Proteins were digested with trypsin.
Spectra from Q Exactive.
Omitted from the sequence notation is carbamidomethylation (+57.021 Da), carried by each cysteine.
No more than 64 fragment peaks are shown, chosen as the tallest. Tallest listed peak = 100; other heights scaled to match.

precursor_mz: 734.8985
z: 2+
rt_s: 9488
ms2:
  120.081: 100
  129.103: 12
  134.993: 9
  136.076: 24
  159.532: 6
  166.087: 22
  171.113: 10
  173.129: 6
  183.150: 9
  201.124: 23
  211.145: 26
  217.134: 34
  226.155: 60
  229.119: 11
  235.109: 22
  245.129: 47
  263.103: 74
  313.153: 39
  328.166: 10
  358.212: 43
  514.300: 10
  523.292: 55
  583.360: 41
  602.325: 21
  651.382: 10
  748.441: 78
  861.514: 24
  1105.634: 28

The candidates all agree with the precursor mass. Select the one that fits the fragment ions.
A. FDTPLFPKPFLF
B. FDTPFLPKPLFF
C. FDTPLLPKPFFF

The peptide is FDTPFLPKPLFF (B). Totals of matched b and y ions: 6 for A, 8 for B and 4 for C.

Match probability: 0.99
Peak labels: y1 = 166.087 | y2 = 313.153 | y4 = 523.292 | y5 = 651.382 | y6 = 748.441 | y7 = 861.514 | y9 = 1105.634 | b2 = 263.103 | a2 = 235.109 | int. LP-CO = 183.150 | int. LP = 211.145 | int. PF-CO = 217.134 | int. PK = 226.155 | int. PF = 245.129 | int. PFL = 358.212 | int. PFLPK = 583.360 | immonium F = 120.081